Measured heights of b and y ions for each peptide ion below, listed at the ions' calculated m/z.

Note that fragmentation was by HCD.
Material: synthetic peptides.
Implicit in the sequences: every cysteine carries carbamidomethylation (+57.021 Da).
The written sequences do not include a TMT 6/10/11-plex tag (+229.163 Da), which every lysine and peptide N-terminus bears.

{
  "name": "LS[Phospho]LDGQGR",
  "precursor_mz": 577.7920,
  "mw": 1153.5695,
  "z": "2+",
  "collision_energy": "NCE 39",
  "peak_mz": [175.119, 232.140, 343.254, 360.199, 417.220, 510.253, 532.247, 645.331, 738.364],
  "intensity": [210, 60, 200, 20, 1000, 10, 70, 70, 20],
  "ion": ["y1", "y2", "b1", "y3", "y4", "b2", "y5", "y6", "b4"]
}

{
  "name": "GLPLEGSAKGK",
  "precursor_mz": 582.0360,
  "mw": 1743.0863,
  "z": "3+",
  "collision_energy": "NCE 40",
  "peak_mz": [287.192, 376.276, 395.781, 400.276, 431.300, 433.297, 474.816, 497.328, 503.326, 567.848, 610.413, 624.390, 656.405, 672.916, 684.916, 729.458, 739.455, 790.555, 796.477, 861.592, 883.509, 954.546, 1005.646, 1134.688, 1247.772],
  "intensity": [610, 110, 50, 830, 50, 260, 80, 40, 340, 180, 130, 100, 70, 1000, 20, 90, 140, 40, 130, 30, 50, 30, 80, 40, 30],
  "ion": ["b1", "y1", "y3²⁺", "b2", "y4²⁺", "y2", "y5²⁺", "b3", "y6²⁺", "y7²⁺", "b4", "y8²⁺", "b9²⁺", "y9²⁺", "b10²⁺", "y10²⁺", "b5", "y3", "b6", "y4", "b7", "b8", "y6", "y7", "y8"]
}

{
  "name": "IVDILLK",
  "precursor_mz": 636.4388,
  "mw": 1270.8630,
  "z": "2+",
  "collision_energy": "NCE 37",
  "peak_mz": [343.254, 376.276, 442.323, 489.360, 557.350, 602.444, 670.434, 715.528, 783.518, 830.555, 896.602, 929.623],
  "intensity": [660, 510, 260, 380, 1000, 370, 360, 600, 430, 370, 230, 580],
  "ion": ["b1", "y1", "b2", "y2", "b3", "y3", "b4", "y4", "b5", "y5", "b6", "y6"]
}

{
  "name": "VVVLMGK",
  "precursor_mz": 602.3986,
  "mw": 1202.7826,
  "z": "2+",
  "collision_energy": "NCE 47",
  "peak_mz": [329.239, 376.276, 428.307, 433.297, 527.375, 564.338, 640.460, 677.422, 771.500, 776.490, 828.521, 875.559],
  "intensity": [1000, 290, 820, 390, 490, 260, 180, 180, 30, 90, 30, 60],
  "ion": ["b1", "y1", "b2", "y2", "b3", "y3", "b4", "y4", "b5", "y5", "b6", "y6"]
}

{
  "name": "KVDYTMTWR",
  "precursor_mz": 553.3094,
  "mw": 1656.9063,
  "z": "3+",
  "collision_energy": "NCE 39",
  "peak_mz": [175.119, 294.218, 343.752, 361.198, 401.265, 462.246, 482.797, 533.321, 587.428, 593.286, 598.841, 649.365, 694.334, 857.397, 972.424, 1071.493],
  "intensity": [590, 210, 50, 60, 1000, 80, 160, 400, 50, 60, 310, 250, 70, 340, 70, 70],
  "ion": ["y1", "b1²⁺", "b2²⁺", "y2", "b3²⁺", "y3", "b4²⁺", "b5²⁺", "b1", "y4", "b6²⁺", "b7²⁺", "y5", "y6", "y7", "y8"]
}

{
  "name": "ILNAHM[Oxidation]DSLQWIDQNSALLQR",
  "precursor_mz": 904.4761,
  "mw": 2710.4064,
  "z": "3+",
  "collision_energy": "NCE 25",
  "peak_mz": [564.289, 684.861, 777.900, 834.443, 929.516, 1044.543, 1157.627, 1343.707],
  "intensity": [200, 1000, 400, 200, 200, 600, 400, 200],
  "ion": ["b8²⁺", "b10²⁺", "b11²⁺", "b12²⁺", "y8", "y9", "y10", "y11"]
}

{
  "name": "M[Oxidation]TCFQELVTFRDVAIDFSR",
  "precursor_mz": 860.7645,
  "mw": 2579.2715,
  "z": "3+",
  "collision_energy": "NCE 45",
  "peak_mz": [175.119, 262.151, 377.206, 409.219, 478.253, 524.246, 539.786, 613.320, 637.330, 638.284, 663.844, 708.367, 769.920, 785.352, 807.436, 887.429, 913.411, 922.463, 972.005, 972.481, 1042.453, 1052.020, 1225.632],
  "intensity": [680, 130, 20, 1000, 20, 90, 10, 30, 60, 90, 20, 120, 40, 40, 310, 30, 20, 130, 10, 30, 30, 60, 20],
  "ion": ["y1", "y2", "b1", "y3", "b2", "y4", "y9²⁺", "y10²⁺", "y5", "b3", "y11²⁺", "y6", "y13²⁺", "b4", "y7", "b12²⁺", "b5", "y8", "y16²⁺", "b14²⁺", "b6", "y17²⁺", "y10"]
}

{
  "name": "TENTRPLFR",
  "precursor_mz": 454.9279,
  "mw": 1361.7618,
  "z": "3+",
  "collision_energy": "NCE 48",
  "peak_mz": [175.119, 266.666, 322.187, 331.218, 344.716, 395.240, 416.230, 435.271, 452.262, 460.260, 464.756, 516.783, 521.298, 532.324, 574.303, 675.351],
  "intensity": [1000, 60, 240, 410, 20, 20, 160, 180, 20, 440, 30, 10, 10, 600, 190, 70],
  "ion": ["y1", "y4²⁺", "y2", "b1", "y5²⁺", "y6²⁺", "b5²⁺", "y3", "y7²⁺", "b2", "b6²⁺", "y8²⁺", "b7²⁺", "y4", "b3", "b4"]
}

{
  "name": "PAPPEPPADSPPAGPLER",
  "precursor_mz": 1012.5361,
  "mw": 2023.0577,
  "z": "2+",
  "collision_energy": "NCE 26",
  "peak_mz": [175.119, 398.260, 495.313, 571.320, 721.408, 813.910, 836.462, 923.495, 1101.578, 1188.610, 1206.611, 1303.664, 1432.707, 1453.752, 1510.774, 1529.759, 1626.812, 1697.849, 1849.953],
  "intensity": [80, 790, 30, 20, 480, 600, 150, 1000, 750, 110, 30, 550, 30, 40, 50, 110, 720, 30, 30],
  "ion": ["y1", "b2", "b3", "y5", "b5", "y16²⁺", "y8", "y9", "b9", "b10", "y12", "y13", "y14", "b13", "b14", "y15", "y16", "y17", "b17"]
}

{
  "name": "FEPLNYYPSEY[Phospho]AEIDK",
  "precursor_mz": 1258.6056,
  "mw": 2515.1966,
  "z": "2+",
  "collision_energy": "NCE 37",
  "peak_mz": [376.276, 377.239, 491.303, 506.281, 603.334, 604.387, 680.815, 716.418, 733.429, 804.466, 830.461, 993.524, 1047.496, 1156.588, 1263.571, 1340.672, 1360.624, 1523.687, 1686.750],
  "intensity": [860, 350, 270, 1000, 120, 200, 50, 200, 140, 100, 480, 380, 60, 310, 70, 30, 310, 50, 40],
  "ion": ["y1", "b1", "y2", "b2", "b3", "y3", "y9²⁺", "b4", "y4", "y5", "b5", "b6", "y6", "b7", "y8", "b9", "y9", "y10", "y11"]
}

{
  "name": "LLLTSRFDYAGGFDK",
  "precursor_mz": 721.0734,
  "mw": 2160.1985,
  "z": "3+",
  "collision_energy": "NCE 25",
  "peak_mz": [343.254, 376.276, 456.338, 457.305, 491.303, 569.422, 588.353, 669.885, 695.393, 705.403, 733.914, 746.375, 752.414, 762.425, 796.899, 823.451, 853.441, 893.472, 909.983, 986.514, 1101.541],
  "intensity": [150, 480, 70, 70, 80, 60, 1000, 70, 70, 90, 50, 40, 190, 40, 90, 100, 80, 500, 210, 510, 60],
  "ion": ["b1", "y1", "b2", "b6²⁺", "y2", "b3", "b8²⁺", "b9²⁺", "y4", "b10²⁺", "b11²⁺", "y11²⁺", "y5", "b12²⁺", "y12²⁺", "y6", "y13²⁺", "b14²⁺", "y14²⁺", "y7", "y8"]
}